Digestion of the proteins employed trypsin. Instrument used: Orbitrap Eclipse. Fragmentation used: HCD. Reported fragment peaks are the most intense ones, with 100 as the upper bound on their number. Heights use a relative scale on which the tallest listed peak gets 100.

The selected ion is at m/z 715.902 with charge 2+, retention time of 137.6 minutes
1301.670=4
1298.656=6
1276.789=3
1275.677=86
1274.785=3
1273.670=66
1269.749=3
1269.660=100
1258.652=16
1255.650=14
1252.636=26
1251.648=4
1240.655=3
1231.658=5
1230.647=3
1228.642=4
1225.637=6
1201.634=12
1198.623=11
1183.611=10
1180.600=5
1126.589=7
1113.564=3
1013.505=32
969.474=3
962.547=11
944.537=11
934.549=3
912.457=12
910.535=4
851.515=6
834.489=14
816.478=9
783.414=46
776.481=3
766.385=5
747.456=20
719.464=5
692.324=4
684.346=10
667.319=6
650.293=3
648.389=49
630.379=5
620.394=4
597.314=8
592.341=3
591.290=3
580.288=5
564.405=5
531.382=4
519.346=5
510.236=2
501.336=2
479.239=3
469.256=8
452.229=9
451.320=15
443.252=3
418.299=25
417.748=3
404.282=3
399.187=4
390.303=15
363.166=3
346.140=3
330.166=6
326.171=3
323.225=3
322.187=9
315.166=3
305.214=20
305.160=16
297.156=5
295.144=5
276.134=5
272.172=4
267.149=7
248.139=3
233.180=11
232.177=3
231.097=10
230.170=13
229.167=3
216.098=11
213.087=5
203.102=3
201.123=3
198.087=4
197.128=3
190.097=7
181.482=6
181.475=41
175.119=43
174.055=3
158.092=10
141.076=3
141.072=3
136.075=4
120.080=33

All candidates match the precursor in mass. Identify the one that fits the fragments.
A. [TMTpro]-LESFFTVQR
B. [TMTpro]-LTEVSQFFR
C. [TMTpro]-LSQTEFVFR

(B)

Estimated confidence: confident, 99%
Fragment annotation:
b_3 648.389
y_6 783.414
y_1 175.119
Imm-F 120.080
y_8 1013.505
b_1 418.299
tag ion 305.214
b_4 747.456
y_2-NH3 305.160
a_1 390.303
b_5 834.489
y_7 912.457
b_6-H2O 944.537
b_6 962.547
y_5 684.346
y_1-NH3 158.092
y_2 322.187
b_5-H2O 816.478
y_3-NH3 452.229
y_3 469.256
y_4 597.314
int TEV 330.166
y_5-NH3 667.319
int VSQ-H2O 297.156
y_6-NH3 766.385
b_2 519.346
b_3-H2O 630.379
a_4 719.464
y_4-NH3 580.288
a_3 620.394
int VSQ 315.166
int SQF 363.166
a_6 934.549
int SQFF 510.236
b_2-H2O 501.336